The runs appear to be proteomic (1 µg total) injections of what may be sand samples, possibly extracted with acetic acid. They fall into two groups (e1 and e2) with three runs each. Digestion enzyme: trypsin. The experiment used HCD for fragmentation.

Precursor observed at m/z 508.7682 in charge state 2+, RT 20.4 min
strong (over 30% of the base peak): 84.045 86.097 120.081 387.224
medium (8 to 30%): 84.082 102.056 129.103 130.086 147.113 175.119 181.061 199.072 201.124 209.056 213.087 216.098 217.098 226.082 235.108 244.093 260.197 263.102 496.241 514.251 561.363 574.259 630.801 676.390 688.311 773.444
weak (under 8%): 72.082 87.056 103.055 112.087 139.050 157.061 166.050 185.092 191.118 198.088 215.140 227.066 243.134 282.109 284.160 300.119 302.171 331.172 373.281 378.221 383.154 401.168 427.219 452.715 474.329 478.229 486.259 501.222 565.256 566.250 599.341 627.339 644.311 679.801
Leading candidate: ENPDSTLIK (confidence 0.99)
Modifications: none
Precursor mass error: +3.2 ppm
Precursor neutral mass: 1015.522 Da
Order taken from the database: E1-N2
Identified fragments: 147.113 -> y1 | 260.197 -> y2 | 373.281 -> y3 | 474.329 -> y4 | 561.363 -> y5 | 676.390 -> y6 | 773.444 -> y7 | 387.224 -> y7²⁺ | 244.093 -> b2 | 129.103 -> y1-H2O | 130.086 -> y1-NH3 | 378.221 -> y7-H2O²⁺ | 226.082 -> b2-H2O | 227.066 -> b2-NH3 | 102.056 -> a1 | 216.098 -> a2 | 282.109 -> internal-PDS-H2O | 284.160 -> internal-STL-H2O | 300.119 -> internal-PDS | 302.171 -> internal-STL | 401.168 -> internal-PDST | 514.251 -> internal-PDSTL | 627.339 -> internal-PDSTLI | 84.045 -> E-H2O immonium | 84.082 -> K-NH3 immonium | 86.097 -> L/I immonium | 87.056 -> N immonium